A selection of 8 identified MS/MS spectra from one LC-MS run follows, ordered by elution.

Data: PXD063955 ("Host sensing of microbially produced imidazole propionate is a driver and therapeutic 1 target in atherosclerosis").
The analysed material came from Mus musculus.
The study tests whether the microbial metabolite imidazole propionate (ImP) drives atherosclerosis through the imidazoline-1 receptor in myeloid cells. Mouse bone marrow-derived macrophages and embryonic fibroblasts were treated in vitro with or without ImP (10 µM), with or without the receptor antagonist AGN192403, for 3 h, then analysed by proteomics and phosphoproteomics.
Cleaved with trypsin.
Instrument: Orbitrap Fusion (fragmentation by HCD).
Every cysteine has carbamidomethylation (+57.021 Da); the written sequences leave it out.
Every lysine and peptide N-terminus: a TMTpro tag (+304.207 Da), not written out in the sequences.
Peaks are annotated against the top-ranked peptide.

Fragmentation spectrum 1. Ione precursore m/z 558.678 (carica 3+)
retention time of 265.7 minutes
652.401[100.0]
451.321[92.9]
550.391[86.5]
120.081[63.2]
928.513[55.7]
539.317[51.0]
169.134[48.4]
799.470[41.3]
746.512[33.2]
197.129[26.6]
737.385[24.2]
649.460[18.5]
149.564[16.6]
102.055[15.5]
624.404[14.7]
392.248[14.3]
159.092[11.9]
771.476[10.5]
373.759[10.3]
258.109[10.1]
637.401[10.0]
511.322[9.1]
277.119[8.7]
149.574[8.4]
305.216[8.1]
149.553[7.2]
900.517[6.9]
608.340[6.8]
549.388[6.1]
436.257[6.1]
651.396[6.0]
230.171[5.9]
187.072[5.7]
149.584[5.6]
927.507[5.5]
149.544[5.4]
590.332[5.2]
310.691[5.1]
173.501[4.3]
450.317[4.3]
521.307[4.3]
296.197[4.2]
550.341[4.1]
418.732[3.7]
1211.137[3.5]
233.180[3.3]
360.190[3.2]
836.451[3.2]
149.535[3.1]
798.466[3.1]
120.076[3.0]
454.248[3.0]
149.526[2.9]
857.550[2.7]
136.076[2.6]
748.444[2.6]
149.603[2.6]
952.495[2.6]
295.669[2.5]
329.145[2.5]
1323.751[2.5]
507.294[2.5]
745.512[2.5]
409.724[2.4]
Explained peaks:
m/z 652.401: b3+
m/z 451.321: y1+
m/z 550.391: y2+
m/z 120.081: imm(F)
m/z 928.513: b5+
m/z 539.317: b2+
m/z 169.134: int PV-CO
m/z 799.470: b4+
m/z 746.512: y4+
m/z 197.129: int PV
m/z 649.460: y3+
m/z 102.055: imm(E)
m/z 624.404: a3+
m/z 392.248: b1+
m/z 771.476: a4+
m/z 373.759: y4++
m/z 511.322: a2+
m/z 277.119: int FE
m/z 305.216: cleaved tag
m/z 900.517: a5+
m/z 521.307: b2-H2O+
m/z 296.197: int PVV
m/z 857.550: y5-H2O+
Possible identities:
  SFLFEPVVK, 99%
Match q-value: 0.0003
Taxon: Mus musculus
Measured neutral mass: 1673.012 Da
Order not fixed by the main ion series: none

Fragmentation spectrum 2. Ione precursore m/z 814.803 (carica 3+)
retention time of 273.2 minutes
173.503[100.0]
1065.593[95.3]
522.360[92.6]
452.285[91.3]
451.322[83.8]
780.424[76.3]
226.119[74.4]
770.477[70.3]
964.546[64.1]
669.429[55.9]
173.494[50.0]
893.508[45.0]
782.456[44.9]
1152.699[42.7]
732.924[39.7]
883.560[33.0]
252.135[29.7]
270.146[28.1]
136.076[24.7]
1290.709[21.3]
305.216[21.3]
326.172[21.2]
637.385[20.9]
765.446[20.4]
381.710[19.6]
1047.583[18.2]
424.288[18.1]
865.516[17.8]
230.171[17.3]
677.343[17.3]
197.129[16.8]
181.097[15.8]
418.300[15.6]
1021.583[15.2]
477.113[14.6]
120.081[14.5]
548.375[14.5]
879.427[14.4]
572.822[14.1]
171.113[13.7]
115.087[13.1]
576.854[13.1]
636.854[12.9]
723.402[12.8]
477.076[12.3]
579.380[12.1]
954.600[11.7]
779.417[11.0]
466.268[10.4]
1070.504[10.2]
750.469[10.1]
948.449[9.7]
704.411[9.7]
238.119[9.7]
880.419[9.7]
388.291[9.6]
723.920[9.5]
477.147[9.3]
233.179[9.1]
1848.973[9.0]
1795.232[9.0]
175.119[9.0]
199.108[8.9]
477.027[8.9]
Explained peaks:
m/z 1065.593: b8+
m/z 522.360: y2+
m/z 452.285: b1+
m/z 451.322: y1+
m/z 780.424: b5+
m/z 226.119: int PQ
m/z 770.477: y4+
m/z 964.546: b7+
m/z 669.429: y3+
m/z 893.508: b6+
m/z 1152.699: y8+
m/z 883.560: y5+
m/z 252.135: int ATP-H2O
m/z 270.146: int ATP
m/z 1290.709: b10+
m/z 305.216: cleaved tag
m/z 1047.583: b8-H2O+
m/z 424.288: a1+
m/z 865.516: a6+
m/z 181.097: int TP-H2O
m/z 120.081: imm(F)
m/z 171.113: int GL
m/z 576.854: y8++
m/z 723.402: b4+
m/z 954.600: y6+
m/z 199.108: int TP
Possible identities:
  FPSSGLATPQPTALTFAK, 99%
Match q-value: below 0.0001
Taxon: Mus musculus
Measured neutral mass: 2441.387 Da
Order not fixed by the main ion series: P2-S4, P9-Q10, P11-T12

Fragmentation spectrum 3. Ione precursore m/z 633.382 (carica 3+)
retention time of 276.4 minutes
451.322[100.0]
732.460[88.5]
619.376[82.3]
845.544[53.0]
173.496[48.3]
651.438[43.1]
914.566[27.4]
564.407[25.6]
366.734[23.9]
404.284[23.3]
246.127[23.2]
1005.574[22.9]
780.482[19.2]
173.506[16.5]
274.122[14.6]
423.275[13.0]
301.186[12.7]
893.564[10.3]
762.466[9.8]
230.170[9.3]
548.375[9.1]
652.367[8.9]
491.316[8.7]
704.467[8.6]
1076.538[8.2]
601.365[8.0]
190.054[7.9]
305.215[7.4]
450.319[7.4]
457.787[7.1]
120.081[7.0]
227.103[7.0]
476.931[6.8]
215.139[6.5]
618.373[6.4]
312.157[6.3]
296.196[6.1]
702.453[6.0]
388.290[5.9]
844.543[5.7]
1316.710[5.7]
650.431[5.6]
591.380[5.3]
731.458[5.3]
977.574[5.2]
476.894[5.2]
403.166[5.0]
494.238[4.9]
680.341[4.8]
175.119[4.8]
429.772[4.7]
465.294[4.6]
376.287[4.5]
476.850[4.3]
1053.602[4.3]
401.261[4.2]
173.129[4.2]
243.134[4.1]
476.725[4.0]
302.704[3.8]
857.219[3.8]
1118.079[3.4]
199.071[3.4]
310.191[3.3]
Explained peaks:
m/z 451.322: y1+
m/z 732.460: b4+
m/z 619.376: b3+
m/z 845.544: b5+
m/z 651.438: y3+
m/z 564.407: y2+
m/z 404.284: b1+
m/z 246.127: int LC-CO
m/z 1005.574: b6+
m/z 780.482: y4+
m/z 274.122: int LC
m/z 893.564: y5+
m/z 762.466: y4-H2O+
m/z 491.316: b2+
m/z 704.467: a4+
m/z 601.365: b3-H2O+
m/z 305.215: cleaved tag
m/z 215.139: int LE-CO
m/z 591.380: a3+
m/z 977.574: a6+
m/z 403.166: int CLE
m/z 376.287: a1+
m/z 1053.602: y6+
m/z 243.134: int LE
Possible identities:
  VSQLLCLESIK, 99%
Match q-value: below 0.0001
Taxon: Mus musculus
Measured neutral mass: 1897.124 Da
Order not fixed by the main ion series: none

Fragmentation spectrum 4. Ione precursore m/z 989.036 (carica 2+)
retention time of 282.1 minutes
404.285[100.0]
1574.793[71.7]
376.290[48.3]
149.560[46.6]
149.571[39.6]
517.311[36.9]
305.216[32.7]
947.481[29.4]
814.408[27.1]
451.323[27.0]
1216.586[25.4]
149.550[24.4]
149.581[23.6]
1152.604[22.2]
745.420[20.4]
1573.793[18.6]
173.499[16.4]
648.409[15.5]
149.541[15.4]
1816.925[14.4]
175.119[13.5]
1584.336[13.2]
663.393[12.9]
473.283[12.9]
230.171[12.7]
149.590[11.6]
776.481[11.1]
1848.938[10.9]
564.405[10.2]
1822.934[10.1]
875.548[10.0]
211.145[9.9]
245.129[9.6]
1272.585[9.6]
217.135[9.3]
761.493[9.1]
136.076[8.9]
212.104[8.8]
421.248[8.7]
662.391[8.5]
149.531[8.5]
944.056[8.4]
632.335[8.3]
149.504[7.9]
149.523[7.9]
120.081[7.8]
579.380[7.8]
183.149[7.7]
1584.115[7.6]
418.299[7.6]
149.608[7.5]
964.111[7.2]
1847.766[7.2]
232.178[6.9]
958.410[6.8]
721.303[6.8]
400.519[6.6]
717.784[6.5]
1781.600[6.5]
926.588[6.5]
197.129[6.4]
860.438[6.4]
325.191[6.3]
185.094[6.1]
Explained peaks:
m/z 404.285: b1+
m/z 376.290: a1+
m/z 517.311: y4+
m/z 305.216: cleaved tag
m/z 947.481: y8+
m/z 1216.586: y11+
m/z 745.420: y6+
m/z 1573.793: y14+
m/z 648.409: b3+
m/z 175.119: y1+
m/z 761.493: b4+
m/z 632.335: y5+
m/z 120.081: imm(F)
m/z 860.438: y7+
Possible identities:
  VPFLPGDSDLDQLTR, 99%
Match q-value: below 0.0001
Taxon: Mus musculus
Measured neutral mass: 1976.057 Da
Order not fixed by the main ion series: P2-F3, P5-D7, Q12-T14

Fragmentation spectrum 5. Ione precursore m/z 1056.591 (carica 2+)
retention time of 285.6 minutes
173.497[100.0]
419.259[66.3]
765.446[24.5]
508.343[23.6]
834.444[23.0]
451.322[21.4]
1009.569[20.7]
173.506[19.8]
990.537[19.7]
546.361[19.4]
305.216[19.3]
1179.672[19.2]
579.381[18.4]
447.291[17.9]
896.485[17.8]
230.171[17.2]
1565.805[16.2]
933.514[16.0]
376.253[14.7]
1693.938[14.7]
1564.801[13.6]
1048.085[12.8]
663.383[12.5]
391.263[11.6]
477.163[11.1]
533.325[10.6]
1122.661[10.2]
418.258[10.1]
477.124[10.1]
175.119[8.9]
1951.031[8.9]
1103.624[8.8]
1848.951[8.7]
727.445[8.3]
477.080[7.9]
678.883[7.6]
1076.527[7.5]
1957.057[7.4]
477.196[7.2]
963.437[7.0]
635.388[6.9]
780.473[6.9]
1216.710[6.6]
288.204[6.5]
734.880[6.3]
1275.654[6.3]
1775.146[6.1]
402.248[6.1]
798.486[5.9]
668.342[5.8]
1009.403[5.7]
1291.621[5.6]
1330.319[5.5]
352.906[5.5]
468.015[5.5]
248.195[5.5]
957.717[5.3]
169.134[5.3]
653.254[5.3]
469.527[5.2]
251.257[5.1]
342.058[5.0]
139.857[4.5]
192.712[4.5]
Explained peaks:
m/z 419.259: b1+
m/z 765.446: y5+
m/z 508.343: y2+
m/z 834.444: b5+
m/z 451.322: y1+
m/z 1009.569: y7+
m/z 990.537: b7+
m/z 305.216: cleaved tag
m/z 1179.672: y9+
m/z 579.381: y3+
m/z 896.485: y6+
m/z 933.514: b6+
m/z 1693.938: y14+
m/z 1048.085: parent-NH3++
m/z 663.383: b3+
m/z 391.263: a1+
m/z 1122.661: y8+
m/z 1103.624: b8+
m/z 635.388: a3+
m/z 1216.710: b9+
Possible identities:
  NPFGNVGLLMGEAGK, 99%
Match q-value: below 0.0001
Taxon: Mus musculus
Measured neutral mass: 2111.167 Da
Order not fixed by the main ion series: P2-F3, G4-N5, G11-E12

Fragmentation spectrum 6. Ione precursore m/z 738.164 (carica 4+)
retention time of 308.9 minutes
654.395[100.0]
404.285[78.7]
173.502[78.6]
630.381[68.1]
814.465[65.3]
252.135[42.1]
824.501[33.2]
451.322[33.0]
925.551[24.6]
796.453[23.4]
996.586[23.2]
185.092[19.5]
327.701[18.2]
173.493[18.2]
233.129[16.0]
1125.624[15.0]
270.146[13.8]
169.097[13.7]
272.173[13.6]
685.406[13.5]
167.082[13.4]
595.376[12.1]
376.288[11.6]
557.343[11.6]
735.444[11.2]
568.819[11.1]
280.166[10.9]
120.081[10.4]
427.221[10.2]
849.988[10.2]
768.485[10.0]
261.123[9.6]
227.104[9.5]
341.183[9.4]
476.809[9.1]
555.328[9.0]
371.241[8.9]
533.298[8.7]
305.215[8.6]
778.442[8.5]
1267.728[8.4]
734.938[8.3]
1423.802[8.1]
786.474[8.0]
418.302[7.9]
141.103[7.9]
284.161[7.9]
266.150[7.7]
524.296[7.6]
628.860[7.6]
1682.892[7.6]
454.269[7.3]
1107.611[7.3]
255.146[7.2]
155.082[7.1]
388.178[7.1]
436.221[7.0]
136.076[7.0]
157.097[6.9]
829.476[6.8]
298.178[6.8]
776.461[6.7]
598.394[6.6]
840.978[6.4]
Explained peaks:
m/z 654.395: y6+
m/z 404.285: b1+
m/z 630.381: b3+
m/z 814.465: b5+
m/z 252.135: int PAT-H2O
m/z 824.501: y8+
m/z 925.551: y9+
m/z 796.453: b5-H2O+
m/z 996.586: y10+
m/z 185.092: int PS
m/z 327.701: y6++
m/z 233.129: int PY-CO
m/z 1125.624: y11+
m/z 270.146: int PAT
m/z 169.097: int PA
m/z 272.173: y2+
m/z 167.082: int PS-H2O
m/z 376.288: a1+
m/z 557.343: y5+
m/z 280.166: int PSL-H2O
m/z 427.221: int PSLE
m/z 261.123: int PY
m/z 227.104: int PE
m/z 341.183: int PATA
m/z 371.241: y3+
m/z 305.215: cleaved tag
m/z 1267.728: b10+
m/z 786.474: a5+
m/z 141.103: int PA-CO
m/z 284.161: int PSV
m/z 266.150: int PSV-H2O
m/z 454.269: y9-H2O++
m/z 1107.611: y11-H2O+
m/z 255.146: y2-NH3+
m/z 136.076: imm(Y)
m/z 157.097: int PS-CO
m/z 298.178: int PSL
Possible identities:
  VPEPSPATALPYPSLEATGLPSVVPR, 90%
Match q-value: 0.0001
Taxon: Mus musculus
Measured neutral mass: 2948.627 Da
Order not fixed by the main ion series: P2-E3, P4-S5, P6-L10, P11-L15, G19-L20, S22-V23, P25-R26

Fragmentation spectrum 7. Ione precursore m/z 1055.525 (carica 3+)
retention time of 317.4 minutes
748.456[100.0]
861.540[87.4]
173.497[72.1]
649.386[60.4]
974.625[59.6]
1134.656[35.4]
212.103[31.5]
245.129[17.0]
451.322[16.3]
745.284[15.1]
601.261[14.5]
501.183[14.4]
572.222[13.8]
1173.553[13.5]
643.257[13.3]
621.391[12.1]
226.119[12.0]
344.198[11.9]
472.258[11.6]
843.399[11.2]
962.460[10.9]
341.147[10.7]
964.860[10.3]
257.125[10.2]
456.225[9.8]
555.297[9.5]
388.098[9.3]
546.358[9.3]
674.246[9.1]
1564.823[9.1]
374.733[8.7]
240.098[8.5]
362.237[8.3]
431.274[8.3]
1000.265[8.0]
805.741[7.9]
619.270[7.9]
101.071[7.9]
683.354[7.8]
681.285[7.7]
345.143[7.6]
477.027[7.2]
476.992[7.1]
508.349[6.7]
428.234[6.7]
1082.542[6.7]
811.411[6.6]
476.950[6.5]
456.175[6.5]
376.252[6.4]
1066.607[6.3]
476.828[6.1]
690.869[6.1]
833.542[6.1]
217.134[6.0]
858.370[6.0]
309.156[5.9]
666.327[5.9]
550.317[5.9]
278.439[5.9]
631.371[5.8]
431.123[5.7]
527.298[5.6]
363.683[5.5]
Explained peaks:
m/z 748.456: b5+
m/z 861.540: b6+
m/z 649.386: b4+
m/z 974.625: b7+
m/z 1134.656: b8+
m/z 212.103: int PN
m/z 245.129: int PF
m/z 601.261: y5-H2O+
m/z 1173.553: y10+
m/z 621.391: a4+
m/z 226.119: int PQ
m/z 344.198: int PFV
m/z 472.258: int PFVQ
m/z 962.460: y8+
m/z 341.147: int PQD
m/z 257.125: int QQ
m/z 456.225: int PNPF
m/z 555.297: int PNPFV
m/z 674.246: int PQDGM(ox)E
m/z 362.237: b1+
m/z 619.270: y5+
m/z 101.071: imm(Q)
m/z 683.354: int PNPFVQ
m/z 345.143: y3-H2O+
m/z 833.542: a6+
m/z 217.134: int PF-CO
m/z 309.156: int PNP
m/z 550.317: b3+
m/z 631.371: b4-H2O+
Possible identities:
  GTSVVLICPQDGM(ox)EAIPNPFVQQQDT, 90%
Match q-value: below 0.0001
Taxon: Mus musculus
Measured neutral mass: 3163.553 Da
Order not fixed by the main ion series: T2-S3, P9-I16, P17-N18, P19-V21, Q22-T26

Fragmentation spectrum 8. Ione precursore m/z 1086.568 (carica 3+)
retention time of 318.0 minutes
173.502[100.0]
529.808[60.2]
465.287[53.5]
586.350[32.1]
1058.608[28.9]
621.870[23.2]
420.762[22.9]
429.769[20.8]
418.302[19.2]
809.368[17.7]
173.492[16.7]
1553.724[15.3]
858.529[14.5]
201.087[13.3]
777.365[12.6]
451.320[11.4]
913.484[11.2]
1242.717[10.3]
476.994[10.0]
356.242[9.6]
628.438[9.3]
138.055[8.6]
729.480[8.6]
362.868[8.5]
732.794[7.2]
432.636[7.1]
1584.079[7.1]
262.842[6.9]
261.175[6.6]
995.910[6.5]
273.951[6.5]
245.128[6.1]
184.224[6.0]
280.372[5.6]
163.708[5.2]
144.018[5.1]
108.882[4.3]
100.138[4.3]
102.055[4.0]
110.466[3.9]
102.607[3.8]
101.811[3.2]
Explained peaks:
m/z 1058.608: b7+
m/z 418.302: b1+
m/z 809.368: y14++
m/z 1553.724: y14-CH4SO+
m/z 858.529: b5+
m/z 777.365: y14-CH4SO++
m/z 913.484: y8-CH4SO+
m/z 1242.717: b9+
m/z 628.438: b3+
m/z 729.480: b4+
m/z 102.055: imm(E)
Possible identities:
  LPLTEAELALIATPPEDSDM(ox)ASLQQQR, 90%
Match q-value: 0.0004
Taxon: Mus musculus
Measured neutral mass: 3256.682 Da
Order not fixed by the main ion series: P2-L3, A6-E7, L8-A9, L10-T13, P14-R27